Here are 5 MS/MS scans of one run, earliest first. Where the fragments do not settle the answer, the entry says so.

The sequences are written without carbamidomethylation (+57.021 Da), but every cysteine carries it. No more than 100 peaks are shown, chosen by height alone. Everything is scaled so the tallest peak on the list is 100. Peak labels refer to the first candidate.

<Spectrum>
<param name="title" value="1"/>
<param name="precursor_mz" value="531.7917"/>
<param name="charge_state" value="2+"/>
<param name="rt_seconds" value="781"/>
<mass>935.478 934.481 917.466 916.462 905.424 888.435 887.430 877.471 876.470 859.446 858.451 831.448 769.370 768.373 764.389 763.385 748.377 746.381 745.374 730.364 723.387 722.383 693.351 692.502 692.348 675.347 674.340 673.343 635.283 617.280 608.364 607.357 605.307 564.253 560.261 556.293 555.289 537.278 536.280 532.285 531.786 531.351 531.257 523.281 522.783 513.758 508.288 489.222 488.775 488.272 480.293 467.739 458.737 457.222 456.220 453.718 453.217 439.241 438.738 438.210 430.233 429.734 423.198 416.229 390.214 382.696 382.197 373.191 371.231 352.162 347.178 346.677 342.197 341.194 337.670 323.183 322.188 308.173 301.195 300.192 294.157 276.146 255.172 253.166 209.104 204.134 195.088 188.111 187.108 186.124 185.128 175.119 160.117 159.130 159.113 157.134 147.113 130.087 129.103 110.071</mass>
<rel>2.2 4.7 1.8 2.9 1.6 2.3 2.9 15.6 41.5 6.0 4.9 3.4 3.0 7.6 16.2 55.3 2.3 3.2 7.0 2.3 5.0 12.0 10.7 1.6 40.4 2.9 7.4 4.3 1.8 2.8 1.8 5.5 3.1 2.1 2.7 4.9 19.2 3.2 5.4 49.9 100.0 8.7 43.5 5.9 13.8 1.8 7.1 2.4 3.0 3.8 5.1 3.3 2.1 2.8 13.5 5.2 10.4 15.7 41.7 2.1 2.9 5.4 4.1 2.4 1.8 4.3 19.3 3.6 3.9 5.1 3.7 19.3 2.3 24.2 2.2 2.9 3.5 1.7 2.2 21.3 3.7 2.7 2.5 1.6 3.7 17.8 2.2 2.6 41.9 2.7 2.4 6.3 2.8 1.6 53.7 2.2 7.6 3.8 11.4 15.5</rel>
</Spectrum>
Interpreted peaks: nothing assigned
Peptide candidates: none found
Seems to contain ions of: GVHYTNWGK (2+), giving y1 147.113, y2 204.134, b3 294.157, y3 390.214, b4 457.222, y5 605.307, y6 768.373, y7 905.424

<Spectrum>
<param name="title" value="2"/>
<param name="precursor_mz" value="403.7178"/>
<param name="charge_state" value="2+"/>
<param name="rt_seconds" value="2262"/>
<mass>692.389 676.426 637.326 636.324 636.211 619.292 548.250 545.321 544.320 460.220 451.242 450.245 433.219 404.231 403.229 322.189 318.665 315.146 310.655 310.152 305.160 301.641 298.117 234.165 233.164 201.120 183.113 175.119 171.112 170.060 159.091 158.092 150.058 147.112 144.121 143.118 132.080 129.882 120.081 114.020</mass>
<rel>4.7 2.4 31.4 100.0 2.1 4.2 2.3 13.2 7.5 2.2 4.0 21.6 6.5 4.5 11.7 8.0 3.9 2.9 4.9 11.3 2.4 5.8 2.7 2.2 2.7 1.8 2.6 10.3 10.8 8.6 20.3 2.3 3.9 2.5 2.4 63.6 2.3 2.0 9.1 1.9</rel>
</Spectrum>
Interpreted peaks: nothing assigned
Peptide candidates: unidentified

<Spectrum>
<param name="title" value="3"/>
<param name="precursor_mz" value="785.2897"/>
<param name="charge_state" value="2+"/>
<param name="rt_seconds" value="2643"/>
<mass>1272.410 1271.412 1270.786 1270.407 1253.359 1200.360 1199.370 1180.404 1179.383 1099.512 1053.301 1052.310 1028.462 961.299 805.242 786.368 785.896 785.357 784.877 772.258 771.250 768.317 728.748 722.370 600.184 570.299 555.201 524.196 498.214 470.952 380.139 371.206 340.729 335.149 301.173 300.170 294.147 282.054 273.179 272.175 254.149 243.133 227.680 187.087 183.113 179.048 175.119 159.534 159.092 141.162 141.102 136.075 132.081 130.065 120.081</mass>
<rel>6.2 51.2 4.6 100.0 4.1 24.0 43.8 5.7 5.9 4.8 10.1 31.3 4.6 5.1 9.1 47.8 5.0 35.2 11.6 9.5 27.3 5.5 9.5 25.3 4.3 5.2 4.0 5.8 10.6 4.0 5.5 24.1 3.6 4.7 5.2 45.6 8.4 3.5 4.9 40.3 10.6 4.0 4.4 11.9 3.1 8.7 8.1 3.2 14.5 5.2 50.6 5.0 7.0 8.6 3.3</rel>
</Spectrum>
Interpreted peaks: nothing assigned
Peptide candidates: unassigned

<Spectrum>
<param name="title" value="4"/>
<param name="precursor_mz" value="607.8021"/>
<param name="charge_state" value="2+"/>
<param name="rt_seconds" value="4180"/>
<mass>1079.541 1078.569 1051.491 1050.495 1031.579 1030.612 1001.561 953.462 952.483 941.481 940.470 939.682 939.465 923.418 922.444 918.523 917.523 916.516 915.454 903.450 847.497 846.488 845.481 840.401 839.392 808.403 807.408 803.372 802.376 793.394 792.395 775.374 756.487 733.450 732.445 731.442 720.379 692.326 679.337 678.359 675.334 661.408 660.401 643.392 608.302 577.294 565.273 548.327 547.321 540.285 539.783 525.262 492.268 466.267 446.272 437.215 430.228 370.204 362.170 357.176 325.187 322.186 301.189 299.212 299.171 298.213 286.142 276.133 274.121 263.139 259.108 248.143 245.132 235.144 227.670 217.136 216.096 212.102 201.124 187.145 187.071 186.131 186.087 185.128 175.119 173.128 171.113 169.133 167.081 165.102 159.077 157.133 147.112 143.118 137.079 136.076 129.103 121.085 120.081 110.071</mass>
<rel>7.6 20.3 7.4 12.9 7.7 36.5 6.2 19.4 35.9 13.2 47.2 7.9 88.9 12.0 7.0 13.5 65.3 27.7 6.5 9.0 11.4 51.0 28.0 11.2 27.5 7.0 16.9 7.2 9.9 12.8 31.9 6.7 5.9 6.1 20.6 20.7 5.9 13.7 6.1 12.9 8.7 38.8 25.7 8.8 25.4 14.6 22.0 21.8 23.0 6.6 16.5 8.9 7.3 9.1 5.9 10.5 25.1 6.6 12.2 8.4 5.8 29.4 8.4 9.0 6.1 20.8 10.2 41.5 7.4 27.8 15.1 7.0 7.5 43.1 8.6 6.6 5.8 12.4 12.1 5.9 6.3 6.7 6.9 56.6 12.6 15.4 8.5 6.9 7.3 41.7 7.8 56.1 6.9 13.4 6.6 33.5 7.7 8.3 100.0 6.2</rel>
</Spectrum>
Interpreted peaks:
175.119 → y1 +R
322.186 → y2 +F
437.215 → y3 +D
565.273 → y4 +Q
678.359 → y5 +L
792.395 → y6 +N
939.465 → y7 +F
276.133 → b2 +FQ
775.374 → y6-NH3
922.444 → y7-NH3
1050.495 → y8-NH3
525.262 → y8-H2O(2+)
259.108 → b2-NH3
248.143 → a2
357.176 → int(LQD)
120.081 → immonium F
121.085 → immonium F M+1
793.394 → y6 M+1
940.470 → y7 M+1
941.481 → y7 M+2
1051.491 → y8-NH3 M+1
Peptide candidates:
  FQFNLQDFR, probability 99%
Likely co-fragmented peptide: ALLANALTSALR (2+), giving b2 185.128, b3 298.213, y4 446.272, y5 547.321, y6 660.401, y7 731.442, y8 845.481, y9 916.516

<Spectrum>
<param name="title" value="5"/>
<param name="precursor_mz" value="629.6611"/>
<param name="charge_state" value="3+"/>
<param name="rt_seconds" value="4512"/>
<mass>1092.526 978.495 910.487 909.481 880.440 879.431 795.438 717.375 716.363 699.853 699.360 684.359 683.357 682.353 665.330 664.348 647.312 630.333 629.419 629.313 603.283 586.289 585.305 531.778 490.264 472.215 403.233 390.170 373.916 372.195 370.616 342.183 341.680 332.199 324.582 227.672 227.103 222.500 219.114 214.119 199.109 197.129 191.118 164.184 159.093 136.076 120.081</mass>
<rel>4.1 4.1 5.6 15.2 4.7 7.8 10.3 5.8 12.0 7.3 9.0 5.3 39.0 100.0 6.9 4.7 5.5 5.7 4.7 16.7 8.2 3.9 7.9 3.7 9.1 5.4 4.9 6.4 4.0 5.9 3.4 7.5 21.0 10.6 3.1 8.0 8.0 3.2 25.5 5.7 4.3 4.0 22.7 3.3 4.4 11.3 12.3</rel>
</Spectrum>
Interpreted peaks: nothing assigned
Peptide candidates: not identified

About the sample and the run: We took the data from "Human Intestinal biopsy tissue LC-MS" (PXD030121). Biological source: Homo sapiens. Recorded for this sample: material: colon biopsy tissue; clinical group: severe ulcerative colitis; treatment: none (no infliximab history). For digestion, trypsin was used. MS2 spectra: HCD, acquired on Orbitrap Exploris 480.